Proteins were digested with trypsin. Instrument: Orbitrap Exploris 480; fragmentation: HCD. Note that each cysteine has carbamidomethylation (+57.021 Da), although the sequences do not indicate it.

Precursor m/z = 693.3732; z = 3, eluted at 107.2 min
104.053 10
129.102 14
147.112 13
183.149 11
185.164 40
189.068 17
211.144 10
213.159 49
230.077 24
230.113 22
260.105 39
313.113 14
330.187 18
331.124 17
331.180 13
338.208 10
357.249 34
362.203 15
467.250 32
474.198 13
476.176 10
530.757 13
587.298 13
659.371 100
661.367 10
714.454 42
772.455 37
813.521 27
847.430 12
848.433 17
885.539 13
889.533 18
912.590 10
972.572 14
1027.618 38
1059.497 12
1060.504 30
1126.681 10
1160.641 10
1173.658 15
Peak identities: 129.102 y1-18, 147.112 y1, 230.077 b2, 313.113 b3-18, 330.187 y6(2+), 331.124 b3, 362.203 y3, 476.176 b4-18, 659.371 y6, 772.455 y7, 885.539 y8, 972.572 y9, 1160.641 y11
Sequence: DNTYITPLSTSILPSITNK
Confidence: 0.99
Mods: none
Formula: C92H152N22O32
Precursor mass error: +1.7 ppm
Share of listed intensity explained: 35%
Order not shown by the fragments: D1-N2, Y4-L8, S9-T10, P14-I16, T17-N18